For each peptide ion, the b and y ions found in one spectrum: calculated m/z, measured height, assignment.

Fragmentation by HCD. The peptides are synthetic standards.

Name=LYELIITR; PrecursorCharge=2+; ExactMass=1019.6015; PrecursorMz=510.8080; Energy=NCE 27
Mass,Rel. Int.,annotation
175.119,40,y1
251.671,10,y4^2
276.167,90,y2
277.155,440,b2
389.251,250,y3
406.197,240,b3
454.266,40,y7^2
502.335,340,y4
519.281,80,b4
615.419,410,y5
632.365,20,b5
744.461,1000,y6
907.525,190,y7

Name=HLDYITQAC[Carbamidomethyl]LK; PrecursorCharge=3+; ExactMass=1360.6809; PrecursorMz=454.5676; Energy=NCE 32
Mass,Rel. Int.,annotation
147.113,150,y1
251.150,330,b2
260.197,90,y2
360.689,30,y6^2
366.177,370,b3
372.190,40,b6^2
420.228,160,y3
436.219,20,b7^2
491.265,370,y4
529.241,1000,b4
551.753,20,b9^2
619.323,210,y5
642.325,220,b5
720.371,480,y6

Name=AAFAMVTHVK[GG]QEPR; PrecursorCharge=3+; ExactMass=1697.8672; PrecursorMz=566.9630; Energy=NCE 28
Mass,Rel. Int.,annotation
143.081,160,b2
175.119,10,y1
272.172,160,y2
290.150,190,b3
361.187,80,b4
401.214,20,y3
435.743,10,y6^2
492.228,20,b5
504.273,110,y7^2
529.273,60,y4
554.797,250,y8^2
604.331,360,y9^2
669.851,1000,y10^2
705.370,1000,y11^2
771.411,110,y5
778.904,740,y12^2
814.422,90,y13^2
870.479,80,y6
1007.538,50,y7
1108.586,60,y8

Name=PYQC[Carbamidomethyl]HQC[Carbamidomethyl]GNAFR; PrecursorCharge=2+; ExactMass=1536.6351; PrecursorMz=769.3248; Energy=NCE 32
Mass,Rel. Int.,annotation
175.119,138,y1
261.123,276,b2
389.182,379,b3
495.222,345,y8^2
549.213,103,b4
564.289,138,y5
575.237,138,y9^2
639.267,138,y10^2
686.271,103,b5
720.798,621,y11^2
724.320,793,y6
852.378,724,y7
989.437,828,y8
1145.425,103,b9
1149.468,1000,y9
1277.526,552,y10

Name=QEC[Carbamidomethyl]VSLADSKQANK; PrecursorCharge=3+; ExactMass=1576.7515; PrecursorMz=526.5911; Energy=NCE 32
Mass,Rel. Int.,annotation
147.113,120,y1
258.108,110,b2
261.156,90,y2
294.677,30,y5^2
332.193,80,y3
338.193,390,y6^2
395.706,120,y7^2
418.139,50,b3
431.225,330,y8^2
460.251,160,y4
487.767,250,y9^2
517.208,10,b4
531.283,1000,y10^2
580.817,300,y11^2
588.346,60,y5
604.240,30,b5
660.832,200,y12^2
675.378,210,y6
716.330,60,b13^2
717.324,20,b6
725.354,30,y13^2
790.405,340,y7
861.442,460,y8
974.527,70,y9
1061.559,130,y10

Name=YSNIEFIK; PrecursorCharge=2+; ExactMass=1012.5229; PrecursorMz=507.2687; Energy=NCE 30
Mass,Rel. Int.,annotation
147.113,280,y1
251.103,290,b2
260.197,130,y2
365.146,90,b3
407.265,240,y3
478.230,30,b4
536.308,320,y4
649.392,240,y5
763.435,760,y6
850.467,1000,y7

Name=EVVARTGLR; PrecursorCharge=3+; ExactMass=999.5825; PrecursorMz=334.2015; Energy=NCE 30
Mass,Rel. Int.,annotation
175.119,180,y1
288.203,20,y2
301.690,100,y5^2
337.209,960,y6^2
345.224,50,y3
386.743,1000,y7^2
436.277,70,y8^2
446.272,130,y4
656.373,120,b6

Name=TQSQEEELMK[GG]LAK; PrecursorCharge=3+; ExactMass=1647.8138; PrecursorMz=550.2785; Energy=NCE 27
Mass,Rel. Int.,annotation
147.113,370,y1
218.150,330,y2
230.114,630,b2
317.146,60,b3
331.234,310,y3
352.710,160,y5^2
409.252,160,y6^2
445.204,160,b4
573.372,660,y4
574.247,220,b5
602.816,70,y9^2
666.845,40,y10^2
703.289,170,b6
704.412,1000,y5
710.361,890,y11^2
774.390,80,y12^2
817.496,460,y6
832.332,310,b7
945.416,120,b8
946.539,240,y7
1075.582,130,y8
1204.624,140,y9

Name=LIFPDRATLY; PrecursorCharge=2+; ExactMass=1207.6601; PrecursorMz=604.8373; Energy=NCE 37
Mass,Rel. Int.,annotation
182.081,340,y1
227.175,780,b2
295.165,70,y2
374.244,10,b3
418.219,160,y7^2
491.753,10,y8^2
623.351,210,y5
738.378,100,y6
835.431,1000,y7
914.509,40,b8
982.499,690,y8
1027.594,10,b9
1095.583,50,y9

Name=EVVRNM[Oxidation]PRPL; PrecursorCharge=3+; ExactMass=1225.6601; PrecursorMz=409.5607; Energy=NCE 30
Mass,Rel. Int.,annotation
132.102,175,y1
229.118,25,b2
229.155,225,y2
241.658,50,y4^2
315.176,25,y5^2
385.256,62,y3
450.248,862,y7^2
482.309,1000,y4
499.782,812,y8^2
549.316,112,y9^2
629.344,50,y5
743.387,62,y6

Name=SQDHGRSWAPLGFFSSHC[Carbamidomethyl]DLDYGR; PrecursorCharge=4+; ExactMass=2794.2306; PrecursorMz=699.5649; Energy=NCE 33
Mass,Rel. Int.,annotation
175.119,250,y1
216.098,210,b2
232.140,90,y2
331.125,70,b3
341.157,30,b6^2
384.673,90,b7^2
395.204,1000,y3
468.184,50,b4
477.712,310,b8^2
510.231,160,y4
513.231,530,b9^2
518.219,320,y8^2
561.735,230,y9^2
590.935,120,y15^3
605.251,120,y10^2
618.299,120,b11^2
623.315,310,y5
646.810,230,b12^2
678.786,190,y11^2
681.306,50,b6
720.344,140,b13^2
738.342,390,y6
752.320,110,y12^2
768.338,80,b7
776.692,60,y20^3
780.830,490,y13^2
793.879,70,b14^2
801.019,30,b21^3
822.378,150,y21^3
837.372,230,y14^2
860.721,110,y22^3
885.899,250,y15^2
898.372,650,y7
921.417,50,y16^2
954.418,110,b8
1025.455,420,b9
1035.431,190,y8
1122.463,140,y9
1209.495,250,y10
1292.613,30,b12
1356.564,100,y11
1560.654,70,y13

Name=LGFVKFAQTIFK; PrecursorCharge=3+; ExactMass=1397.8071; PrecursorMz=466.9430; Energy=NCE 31
Mass,Rel. Int.,annotation
147.113,240,y1
171.113,230,b2
294.181,590,y2
318.181,70,b3
407.265,100,y3
417.250,30,b4
491.790,440,y8^2
508.313,190,y4
541.324,140,y9^2
614.858,120,y10^2
636.372,130,y5
643.369,710,y11^2
692.413,10,b6
707.409,440,y6
763.450,20,b7
854.477,1000,y7
982.572,480,y8
992.556,80,b9
1081.641,80,y9

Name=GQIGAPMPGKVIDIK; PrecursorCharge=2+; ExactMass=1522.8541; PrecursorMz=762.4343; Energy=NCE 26
Mass,Rel. Int.,annotation
147.113,110,y1
186.087,390,b2
260.197,330,y2
299.171,80,b3
356.193,70,b4
375.224,50,y3
427.230,200,b5
435.276,20,y8^2
488.308,60,y4
549.323,130,y10^2
584.842,80,y11^2
587.376,20,y5
613.352,130,y12^2
632.840,20,b13^2
655.323,60,b7
669.894,220,y13^2
869.545,340,y8
1000.586,20,y9
1036.561,30,b11
1097.639,1000,y10
1168.676,70,y11
1225.697,240,y12
1264.672,210,b13
1338.781,50,y13
1377.756,30,b14

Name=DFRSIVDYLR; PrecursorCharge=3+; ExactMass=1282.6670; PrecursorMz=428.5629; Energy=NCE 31
Mass,Rel. Int.,annotation
175.119,240,y1
253.622,10,b4^2
263.103,20,b2
288.203,160,y2
310.164,20,b5^2
419.204,60,b3
451.266,420,y3
506.236,250,b4
511.293,60,y8^2
566.293,1000,y4
619.320,590,b5
665.362,240,y5
718.388,50,b6
833.415,50,b7